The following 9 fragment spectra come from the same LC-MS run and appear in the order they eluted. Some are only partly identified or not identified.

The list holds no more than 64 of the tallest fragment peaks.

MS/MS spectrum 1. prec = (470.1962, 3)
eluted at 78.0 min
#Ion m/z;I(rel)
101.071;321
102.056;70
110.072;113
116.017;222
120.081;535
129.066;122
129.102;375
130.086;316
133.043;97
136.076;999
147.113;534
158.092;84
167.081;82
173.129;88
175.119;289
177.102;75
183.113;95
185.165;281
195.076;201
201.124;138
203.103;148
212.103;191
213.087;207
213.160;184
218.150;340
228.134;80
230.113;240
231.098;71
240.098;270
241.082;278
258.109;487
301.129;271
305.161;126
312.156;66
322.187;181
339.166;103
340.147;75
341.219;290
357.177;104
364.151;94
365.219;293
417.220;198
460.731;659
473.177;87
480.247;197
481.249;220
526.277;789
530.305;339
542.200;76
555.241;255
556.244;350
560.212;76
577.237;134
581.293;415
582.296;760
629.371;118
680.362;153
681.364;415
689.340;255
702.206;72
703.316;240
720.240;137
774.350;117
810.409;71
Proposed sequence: YHGDSC(cam)YGFFR (99%)
Matched peaks: y1+ at 175.119, y2+ at 322.187, y4+ at 526.277, y5+ at 689.340, b2+ at 301.129, b4+ at 473.177, b5+ at 560.212, b6+ at 720.240, y1-NH3+ at 158.092, y2-NH3+ at 305.161, b5-H2O+ at 542.200, imm. H at 110.072, imm. F at 120.081, imm. C(cam) at 133.043, imm. Y at 136.076

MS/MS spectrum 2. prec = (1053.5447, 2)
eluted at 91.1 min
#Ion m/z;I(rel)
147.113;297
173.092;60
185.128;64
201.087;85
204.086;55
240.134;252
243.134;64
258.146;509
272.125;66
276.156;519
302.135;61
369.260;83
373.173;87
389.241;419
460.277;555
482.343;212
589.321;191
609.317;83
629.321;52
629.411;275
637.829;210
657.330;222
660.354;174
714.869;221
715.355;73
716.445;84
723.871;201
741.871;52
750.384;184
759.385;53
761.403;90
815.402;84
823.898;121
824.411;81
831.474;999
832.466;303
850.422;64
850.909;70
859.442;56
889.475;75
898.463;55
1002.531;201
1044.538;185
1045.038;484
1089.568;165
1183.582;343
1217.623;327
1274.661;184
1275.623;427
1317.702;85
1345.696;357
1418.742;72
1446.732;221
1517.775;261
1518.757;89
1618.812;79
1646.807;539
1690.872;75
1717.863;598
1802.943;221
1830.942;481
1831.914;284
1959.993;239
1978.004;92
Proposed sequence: RVLLFSDGNSQGATAEAIEK (99%)
Matched peaks: y1+ at 147.113, y2+ at 276.156, y3+ at 389.241, y4+ at 460.277, y5+ at 589.321, y6+ at 660.354, y7+ at 761.403, y9+ at 889.475, y13+ at 1275.623, b3+ at 369.260, b4+ at 482.343, b5+ at 629.411, b6+ at 716.445, b7+ at 831.474, b9+ at 1002.531, b10+ at 1089.568, b11+ at 1217.623, b11++ at 609.317, b12+ at 1274.661, b12++ at 637.829, b13+ at 1345.696, b14+ at 1446.732, b14++ at 723.871, b15+ at 1517.775, b15++ at 759.385, b16+ at 1646.807, b16++ at 823.898, b17+ at 1717.863, b17++ at 859.442, b18+ at 1830.942, b19+ at 1959.993, y2-H2O+ at 258.146, y8-NH3+ at 815.402, b12-NH3++ at 629.321, b14-H2O++ at 714.869, b14-NH3++ at 715.355, b15-H2O++ at 750.384, b17-H2O++ at 850.422, b17-NH3++ at 850.909, a14+ at 1418.742, a16+ at 1618.812, a18+ at 1802.943, precursor-H2O++ at 1044.538, precursor-NH3++ at 1045.038, internal AT at 173.092, internal AI at 185.128, internal AE at 201.087, internal IE at 243.134, internal AEA at 272.125, internal TAE at 302.135, internal ATAE at 373.173

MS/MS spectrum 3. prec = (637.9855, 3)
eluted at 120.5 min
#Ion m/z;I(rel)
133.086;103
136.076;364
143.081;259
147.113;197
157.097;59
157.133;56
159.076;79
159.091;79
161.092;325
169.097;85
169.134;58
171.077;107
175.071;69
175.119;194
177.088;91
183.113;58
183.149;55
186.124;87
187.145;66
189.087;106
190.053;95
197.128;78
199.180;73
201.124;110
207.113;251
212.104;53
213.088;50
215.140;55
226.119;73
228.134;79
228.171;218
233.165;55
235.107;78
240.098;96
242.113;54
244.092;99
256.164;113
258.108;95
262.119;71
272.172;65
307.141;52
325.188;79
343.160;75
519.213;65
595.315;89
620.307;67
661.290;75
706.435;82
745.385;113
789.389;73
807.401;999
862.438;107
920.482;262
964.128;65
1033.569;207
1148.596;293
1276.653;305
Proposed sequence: STSFNVQDLLPDREYK (99%)
Matched peaks: y1+ at 147.113, y4+ at 595.315, y6+ at 807.401, y7+ at 920.482, y8+ at 1033.569, y9+ at 1148.596, y10+ at 1276.653, y12++ at 745.385, y14++ at 862.438, b2+ at 189.087, y6-H2O+ at 789.389, b2-H2O+ at 171.077, b3-H2O+ at 258.108, a2+ at 161.092, internal SF-CO at 207.113, internal PD at 213.088, internal VQ at 228.134, internal SF at 235.107, internal QD at 244.092, internal FN at 262.119, internal VQD at 343.160, internal PDREY at 661.290, imm. Y at 136.076

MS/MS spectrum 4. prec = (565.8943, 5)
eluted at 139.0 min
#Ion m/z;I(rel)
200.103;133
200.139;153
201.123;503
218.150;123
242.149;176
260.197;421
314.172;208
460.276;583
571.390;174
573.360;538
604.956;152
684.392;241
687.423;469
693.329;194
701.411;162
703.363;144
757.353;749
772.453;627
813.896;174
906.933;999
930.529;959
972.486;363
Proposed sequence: RKLEGDASDFHEQIADLQAQIAELK (90%)
Matched peaks: y2+ at 260.197, y4+ at 460.276, y5+ at 573.360, y6+ at 701.411, y7+ at 772.453, b9+ at 972.486, b12++ at 693.329, b13++ at 757.353, b14++ at 813.896, b16++ at 906.933, b16+++ at 604.956, y6-NH3+ at 684.392, internal QA at 200.103, internal QI at 242.149, internal IAE at 314.172

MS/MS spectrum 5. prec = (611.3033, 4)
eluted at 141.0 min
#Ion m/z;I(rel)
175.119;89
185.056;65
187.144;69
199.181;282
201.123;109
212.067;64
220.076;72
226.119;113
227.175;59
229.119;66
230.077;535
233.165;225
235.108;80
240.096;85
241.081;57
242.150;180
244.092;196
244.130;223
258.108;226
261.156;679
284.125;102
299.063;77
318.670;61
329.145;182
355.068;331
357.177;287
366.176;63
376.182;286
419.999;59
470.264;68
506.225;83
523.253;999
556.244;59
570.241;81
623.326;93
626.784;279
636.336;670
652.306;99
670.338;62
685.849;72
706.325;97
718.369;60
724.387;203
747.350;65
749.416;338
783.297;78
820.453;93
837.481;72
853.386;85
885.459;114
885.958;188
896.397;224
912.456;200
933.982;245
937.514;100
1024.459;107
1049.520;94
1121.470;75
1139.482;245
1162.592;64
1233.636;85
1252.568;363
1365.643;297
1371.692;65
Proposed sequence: IDQLEC(cam)DHQLIQEALIFDNK (99%)
Matched peaks: y2+ at 261.156, y3+ at 376.182, y4+ at 523.253, y5+ at 636.336, y5++ at 318.670, y6+ at 749.416, y7+ at 820.453, b2+ at 229.119, b3+ at 357.177, b4+ at 470.264, b9+ at 1139.482, b9++ at 570.241, b10+ at 1252.568, b10++ at 626.784, b11+ at 1365.643, b12++ at 747.350, y2-NH3+ at 244.130, y4-NH3+ at 506.225, b9-H2O+ at 1121.470, a2+ at 201.123, internal LI-CO at 199.181, internal LI at 227.175, internal DN at 230.077, internal QE-H2O at 240.096, internal QL at 242.150, internal DQ at 244.092, internal QE at 258.108, internal QEA at 329.145

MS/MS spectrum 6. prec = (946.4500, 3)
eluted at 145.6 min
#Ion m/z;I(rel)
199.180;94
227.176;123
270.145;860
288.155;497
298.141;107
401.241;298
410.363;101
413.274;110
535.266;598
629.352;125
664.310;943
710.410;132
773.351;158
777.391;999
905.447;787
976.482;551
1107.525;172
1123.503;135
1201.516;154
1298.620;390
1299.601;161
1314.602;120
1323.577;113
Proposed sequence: SSILLDVKPWDDETDM(ox)AQLETC(cam)VR (75%); or SSILLDVKPW(ox)DDETDMAQLETC(cam)VR (15%)
Matched peaks under the best match: y4+ at 535.266, y5+ at 664.310, y6+ at 777.391, y7+ at 905.447, y8+ at 976.482, y9+ at 1123.503, b3+ at 288.155, b4+ at 401.241, b6+ at 629.352, b3-H2O+ at 270.145, b7-H2O+ at 710.410, b23-NH3++ at 1323.577, internal IL-CO at 199.180, internal IL at 227.176

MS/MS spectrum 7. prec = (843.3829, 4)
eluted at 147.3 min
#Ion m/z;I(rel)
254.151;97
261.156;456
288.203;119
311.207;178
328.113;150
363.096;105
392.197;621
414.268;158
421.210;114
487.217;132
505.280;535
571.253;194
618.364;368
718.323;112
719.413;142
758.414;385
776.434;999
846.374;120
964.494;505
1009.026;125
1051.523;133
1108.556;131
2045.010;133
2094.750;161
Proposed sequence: ESESC(cam)DC(cam)LQGFQIVHSLGGGTGSGMGTLLMNK (90%)
Matched peaks: y2+ at 261.156, y3+ at 392.197, y4+ at 505.280, y5+ at 618.364, y6+ at 719.413, y7+ at 776.434, y9+ at 964.494, y10+ at 1051.523, y11+ at 1108.556, b3-H2O+ at 328.113, internal SC(cam)D at 363.096

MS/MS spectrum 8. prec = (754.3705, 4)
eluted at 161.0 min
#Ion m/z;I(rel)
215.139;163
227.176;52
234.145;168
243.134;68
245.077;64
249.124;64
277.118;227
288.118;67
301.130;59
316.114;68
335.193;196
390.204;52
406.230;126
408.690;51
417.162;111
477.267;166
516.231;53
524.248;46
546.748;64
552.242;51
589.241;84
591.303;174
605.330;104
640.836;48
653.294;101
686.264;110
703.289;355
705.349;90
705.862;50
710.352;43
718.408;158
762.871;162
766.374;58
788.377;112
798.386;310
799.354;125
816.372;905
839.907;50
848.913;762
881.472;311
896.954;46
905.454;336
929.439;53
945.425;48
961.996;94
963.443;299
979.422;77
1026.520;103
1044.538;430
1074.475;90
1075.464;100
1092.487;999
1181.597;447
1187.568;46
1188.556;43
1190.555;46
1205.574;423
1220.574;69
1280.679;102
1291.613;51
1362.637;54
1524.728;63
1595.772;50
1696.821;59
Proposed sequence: KSDEENLFEIITADEVHYYLQAATSK (99%)
Matched peaks: y2+ at 234.145, y3+ at 335.193, y4+ at 406.230, y5+ at 477.267, y6+ at 605.330, y7+ at 718.408, y8+ at 881.472, y9+ at 1044.538, y10+ at 1181.597, y10++ at 591.303, y11++ at 640.836, y13+ at 1524.728, y13++ at 762.871, y14+ at 1595.772, y14++ at 798.386, y15+ at 1696.821, y15++ at 848.913, y16++ at 905.454, y17++ at 961.996, y18++ at 1026.520, b5+ at 589.241, b6+ at 703.289, b7+ at 816.372, b7++ at 408.690, b8+ at 963.443, b9+ at 1092.487, b9++ at 546.748, b10+ at 1205.574, b12++ at 710.352, y15-H2O++ at 839.907, b6-NH3+ at 686.264, b7-NH3+ at 799.354, b8-H2O+ at 945.425, b9-H2O+ at 1074.475, b9-NH3+ at 1075.464, b10-H2O+ at 1187.568, a7+ at 788.377, internal IT at 215.139, internal II at 227.176, internal EI at 243.134, internal DE at 245.077, internal FE-CO at 249.124, internal FE at 277.118, internal TAD at 288.118, internal HY at 301.130, internal ADE at 316.114, internal LFE at 390.204, internal TADE at 417.162

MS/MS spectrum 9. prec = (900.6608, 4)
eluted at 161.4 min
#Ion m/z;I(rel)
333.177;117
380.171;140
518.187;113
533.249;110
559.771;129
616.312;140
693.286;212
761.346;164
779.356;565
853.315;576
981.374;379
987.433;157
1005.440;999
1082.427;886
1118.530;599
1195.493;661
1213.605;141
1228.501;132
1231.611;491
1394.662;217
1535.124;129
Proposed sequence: HPYFYAPELLYYAEQYNEILTQC(cam)C(cam)AEADK (90%)
Matched peaks: y3+ at 333.177, y5+ at 533.249, y6+ at 693.286, y7+ at 853.315, y8+ at 981.374, y9+ at 1082.427, y10+ at 1195.493, b6+ at 779.356, b8+ at 1005.440, b9+ at 1118.530, b9++ at 559.771, b10+ at 1231.611, b10++ at 616.312, b11+ at 1394.662, b3-H2O+ at 380.171, b6-H2O+ at 761.346, b8-H2O+ at 987.433, b10-H2O+ at 1213.605

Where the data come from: The material is from Mus musculus. The study examines early vascular remodeling after arteriovenous fistula (AVF) creation in mice. Inferior vena cava tissue was collected at postoperative day 7 from AVF and sham-operated male mice and profiled by proteomics to find differentially expressed proteins and pathways. The sample: material: inferior vena cava tissue; time: postoperative day 7. The proteins had been digested by trypsin. The mass spectrometer was Q Exactive HF.